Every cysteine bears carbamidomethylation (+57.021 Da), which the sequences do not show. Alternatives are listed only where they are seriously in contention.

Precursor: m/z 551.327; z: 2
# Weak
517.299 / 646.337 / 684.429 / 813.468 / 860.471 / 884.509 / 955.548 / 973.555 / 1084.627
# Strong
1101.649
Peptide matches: {"KLK(+86.04)EVEAAK": 0.90}
Mods: hydroxyisobutyrylation on K3
Formula: C49H88N12O16
Calculated monoisotopic mass: 1100.6441 Da
Share of listed intensity explained: 94%
Bonds covered: 8 of 8
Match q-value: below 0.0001
Source protein: Protein kinase C and casein kinase substrate in neurons protein 2 (Pacsin2, Q9WVE8)
Taxon: Mus musculus
Neutral mass: 1100.639 Da
Ions assigned: 517.299 = y5, 646.337 = y6, 684.429 = b5, 813.468 = b6, 860.471 = y7, 884.509 = b7, 955.548 = b8, 973.555 = y8, 1101.649 = precursor

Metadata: Origin (species): Mus musculus. Conditions of this sample: material: kidney. Protease used: trypsin. Run on timsTOF Pro. Multiply charged fragments may be listed at their singly charged m/z, since the data were charge-deconvoluted.